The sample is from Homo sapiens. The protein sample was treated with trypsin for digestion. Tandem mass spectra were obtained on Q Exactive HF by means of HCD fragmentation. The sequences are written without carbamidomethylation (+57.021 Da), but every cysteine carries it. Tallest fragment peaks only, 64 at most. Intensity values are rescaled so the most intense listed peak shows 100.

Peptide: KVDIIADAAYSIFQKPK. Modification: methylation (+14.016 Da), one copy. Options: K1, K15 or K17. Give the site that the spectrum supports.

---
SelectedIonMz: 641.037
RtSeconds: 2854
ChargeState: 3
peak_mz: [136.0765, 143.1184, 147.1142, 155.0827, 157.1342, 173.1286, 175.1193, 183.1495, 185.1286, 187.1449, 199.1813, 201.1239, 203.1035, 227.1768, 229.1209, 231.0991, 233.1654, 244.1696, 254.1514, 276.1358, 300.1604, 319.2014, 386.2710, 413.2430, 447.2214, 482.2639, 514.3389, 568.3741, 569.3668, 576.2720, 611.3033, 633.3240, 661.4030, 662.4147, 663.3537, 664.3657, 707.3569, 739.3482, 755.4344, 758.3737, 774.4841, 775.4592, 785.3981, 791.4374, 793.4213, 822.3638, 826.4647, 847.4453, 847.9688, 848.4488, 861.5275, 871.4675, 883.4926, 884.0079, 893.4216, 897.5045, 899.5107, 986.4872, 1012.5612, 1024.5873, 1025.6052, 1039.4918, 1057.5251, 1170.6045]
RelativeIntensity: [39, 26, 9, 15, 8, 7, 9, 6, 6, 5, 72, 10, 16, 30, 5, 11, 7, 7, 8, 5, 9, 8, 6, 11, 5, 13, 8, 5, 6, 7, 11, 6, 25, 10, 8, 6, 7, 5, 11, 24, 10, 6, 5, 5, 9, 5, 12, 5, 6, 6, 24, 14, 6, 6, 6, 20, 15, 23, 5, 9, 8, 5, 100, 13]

On the basis of y1+ at 147.1142 and y2+ at 244.1696, the site that fits is K15, not K17. Localization to K15 is in line with y5+ at 661.4030, y7+ at 861.5275 and b9+ at 897.5045; localization to K1 is not. The modification is placed on K15, which gives KVDIIADAAYSIFQK(+14.02)PK.

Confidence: 85%
Fragment assignments: 136.0765 -> immonium Y | 147.1142 -> y1+ | 185.1286 -> y3-NH3++ | 244.1696 -> y2+ | 386.2710 -> y3+ | 413.2430 -> internal DIIA | 514.3389 -> y4+ | 569.3668 -> b5+ | 661.4030 -> y5+ | 755.4344 -> b7+ | 774.4841 -> y6+ | 826.4647 -> b8+ | 847.4453 -> y15++ | 861.5275 -> y7+ | 897.5045 -> b9+ | 1024.5873 -> y8+